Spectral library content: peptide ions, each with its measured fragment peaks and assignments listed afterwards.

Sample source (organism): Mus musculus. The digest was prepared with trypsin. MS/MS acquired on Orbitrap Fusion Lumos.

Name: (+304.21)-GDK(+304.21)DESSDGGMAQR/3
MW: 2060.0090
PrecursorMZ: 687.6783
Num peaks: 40
104.054 6 M immonium
112.088 6 R-NH3 immonium
175.120 31 y1
230.171 28
286.154 6 y2-NH3
305.216 9 tag ion
340.163 5
477.265 11 b2
512.800 5 b4++
562.281 7 y5
577.320 6 b5++
619.301 100 y6
734.334 5 y7
778.895 9 b10++
779.393 12 b10++ isotope
870.473 7
908.384 14 y9
916.932 6
944.959 6
945.452 9
950.947 10
952.961 8
953.457 35
953.958 44
1019.408 5 y10-H2O
1020.423 6 y10-NH3
1037.439 29 y10
1153.453 7
1218.752 8
1219.761 16
1287.609 5
1288.619 8
1412.623 5
1429.655 7
1430.655 13
1734.800 7
1739.765 6
1748.789 8
1749.804 15
1751.788 18
Confidence: very high